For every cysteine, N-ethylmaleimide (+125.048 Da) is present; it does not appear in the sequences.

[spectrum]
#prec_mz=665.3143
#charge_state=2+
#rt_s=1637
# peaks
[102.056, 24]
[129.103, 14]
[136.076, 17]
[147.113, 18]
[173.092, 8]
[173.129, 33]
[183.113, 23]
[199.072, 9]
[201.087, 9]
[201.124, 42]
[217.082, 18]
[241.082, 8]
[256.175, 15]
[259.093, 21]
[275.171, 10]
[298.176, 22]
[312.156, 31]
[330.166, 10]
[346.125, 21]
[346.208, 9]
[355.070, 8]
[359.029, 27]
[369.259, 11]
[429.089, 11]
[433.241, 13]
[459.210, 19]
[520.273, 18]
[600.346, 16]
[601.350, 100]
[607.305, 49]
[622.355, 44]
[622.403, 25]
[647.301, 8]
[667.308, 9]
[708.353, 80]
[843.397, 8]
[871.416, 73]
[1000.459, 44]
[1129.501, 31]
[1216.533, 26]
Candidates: {"LSEEYTSSSAQK": "99%"}
Modified residues: none
Calculated mass: 1328.6096 Da
Error: +3.3 ppm
Explained intensity: 67%
Cleavages seen: 11 of 11
Protein: CP60 (Map60, Q24147)
Organism: Drosophila melanogaster
Measured neutral mass: 1328.614 Da
Ion assignments: 102.06: imm E | 129.10: y(1)-H2O | 136.08: imm Y | 147.11: y(1) | 173.13: a(2) | 183.11: b(2)-H2O | 199.07: internal-SE-H2O | 201.12: b(2) | 217.08: internal-SE | 241.08: internal-EE-H2O | 259.09: internal-EE | 275.17: y(2) | 312.16: b(3)-H2O | 330.17: b(3) | 346.13: internal-SEE | 346.21: y(3) | 433.24: y(4) | 459.21: b(4) | 520.27: y(5) | 607.31: y(6) | 708.35: y(7) | 871.42: y(8) | 1000.46: y(9) | 1129.50: y(10) | 1216.53: y(11)

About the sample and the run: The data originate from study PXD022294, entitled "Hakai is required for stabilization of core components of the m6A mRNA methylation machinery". The biological source of the sample is Drosophila melanogaster. Sample conditions: strain: S2R+; material: cells; silac mix: Hakai knockdown (heavy) vs lacZ control knockdown (light), forward. Peptides were produced with trypsin as the protease. Fragmentation by HCD; spectra measured on Q Exactive Plus.